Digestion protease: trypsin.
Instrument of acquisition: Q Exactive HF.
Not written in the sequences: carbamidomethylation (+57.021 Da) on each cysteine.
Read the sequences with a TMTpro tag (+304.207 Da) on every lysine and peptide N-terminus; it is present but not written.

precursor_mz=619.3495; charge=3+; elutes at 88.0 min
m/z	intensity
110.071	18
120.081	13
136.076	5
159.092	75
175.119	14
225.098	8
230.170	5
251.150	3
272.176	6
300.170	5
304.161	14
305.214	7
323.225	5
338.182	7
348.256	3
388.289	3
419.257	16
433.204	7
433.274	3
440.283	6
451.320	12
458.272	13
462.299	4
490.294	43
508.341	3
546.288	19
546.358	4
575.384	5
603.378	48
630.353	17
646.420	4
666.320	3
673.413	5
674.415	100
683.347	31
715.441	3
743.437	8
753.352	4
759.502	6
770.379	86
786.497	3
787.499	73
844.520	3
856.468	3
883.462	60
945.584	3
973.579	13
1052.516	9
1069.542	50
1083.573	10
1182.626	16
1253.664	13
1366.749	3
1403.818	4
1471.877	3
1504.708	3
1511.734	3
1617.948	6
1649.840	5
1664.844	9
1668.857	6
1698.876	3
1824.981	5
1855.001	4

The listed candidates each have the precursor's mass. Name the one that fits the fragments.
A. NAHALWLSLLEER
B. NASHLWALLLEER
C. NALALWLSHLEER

C fits best. Matched b and y ions stand at 7 for A, 7 for B and 17 for C.

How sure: almost certain
Ions assigned: imm H = 110.071, imm W = 159.092, y1 = 175.119, internal-SH = 225.098, internal-HL = 251.150, internal-LW-CO = 272.176, internal-LW = 300.170, y2 = 304.161, tag ion = 305.214, internal-LSH = 338.182, b1 = 419.257, y3 = 433.204, a2 = 462.299, b2 = 490.294, y4 = 546.288, a3 = 575.384, b3 = 603.378, a4 = 646.420, y5-NH3 = 666.320, b4 = 674.415, y5 = 683.347, y6-NH3 = 753.352, a5 = 759.502, y6 = 770.379, b5 = 787.499, y7 = 883.462, a6 = 945.584, b6 = 973.579, y8-NH3 = 1052.516, y8 = 1069.542, y9 = 1182.626, y10 = 1253.664, y11 = 1366.749